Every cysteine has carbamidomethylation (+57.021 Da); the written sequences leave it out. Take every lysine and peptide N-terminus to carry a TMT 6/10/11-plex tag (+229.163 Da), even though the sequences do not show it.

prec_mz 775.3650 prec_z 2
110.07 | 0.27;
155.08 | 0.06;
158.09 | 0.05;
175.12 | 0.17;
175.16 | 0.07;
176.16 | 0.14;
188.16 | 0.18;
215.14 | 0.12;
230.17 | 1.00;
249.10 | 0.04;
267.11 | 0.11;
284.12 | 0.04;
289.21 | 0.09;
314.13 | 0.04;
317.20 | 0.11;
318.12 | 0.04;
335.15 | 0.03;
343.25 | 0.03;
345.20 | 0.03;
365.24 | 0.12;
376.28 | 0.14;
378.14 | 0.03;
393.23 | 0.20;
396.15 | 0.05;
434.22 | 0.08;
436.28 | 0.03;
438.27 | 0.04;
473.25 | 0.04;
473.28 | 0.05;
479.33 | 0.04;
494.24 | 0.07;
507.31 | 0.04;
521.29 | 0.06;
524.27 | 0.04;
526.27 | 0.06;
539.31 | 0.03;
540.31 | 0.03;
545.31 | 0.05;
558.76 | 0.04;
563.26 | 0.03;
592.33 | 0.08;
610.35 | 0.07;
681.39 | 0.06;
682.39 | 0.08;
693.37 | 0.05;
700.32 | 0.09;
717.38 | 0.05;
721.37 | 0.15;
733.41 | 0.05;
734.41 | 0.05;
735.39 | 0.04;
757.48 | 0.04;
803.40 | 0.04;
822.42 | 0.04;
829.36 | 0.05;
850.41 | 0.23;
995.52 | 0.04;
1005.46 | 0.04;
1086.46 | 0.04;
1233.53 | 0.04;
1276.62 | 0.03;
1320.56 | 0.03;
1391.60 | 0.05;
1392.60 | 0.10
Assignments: 175.12 y1, 335.15 y2, 434.22 y3, 563.26 y4, 700.32 y5, 829.36 y6, 1086.46 y9, 1233.53 y10, 317.20 b1, 521.29 b3, 592.33 b4, 721.37 b5, 850.41 b6, 494.24 b7(2+), 558.76 b8(2+), 158.09 y1-NH3, 318.12 y2-NH3, 289.21 a1, 436.28 a2, 693.37 a5, 822.42 a6, 378.14 int. EEH-H2O, 396.15 int. EEH, 110.07 imm. H, 230.17 whole tag
Candidate: SFGAEEHEVCR [99%]
Mods: only the fixed ones
Precursor error: -2.5 ppm
Bonds covered: 10 of 10
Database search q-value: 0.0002
Species: Homo sapiens
Measured neutral mass: 1548.715 Da

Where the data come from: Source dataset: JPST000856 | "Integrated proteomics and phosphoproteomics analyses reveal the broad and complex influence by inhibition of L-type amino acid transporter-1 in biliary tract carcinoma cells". Sample species: Homo sapiens. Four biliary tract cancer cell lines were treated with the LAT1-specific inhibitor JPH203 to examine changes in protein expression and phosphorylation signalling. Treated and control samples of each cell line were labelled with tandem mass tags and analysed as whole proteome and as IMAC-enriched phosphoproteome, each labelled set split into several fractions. Sample conditions: strain: KKU-213; material: biliary tract cancer cells; extract: whole proteome. The digest was prepared with trypsin. The data come from Q Exactive.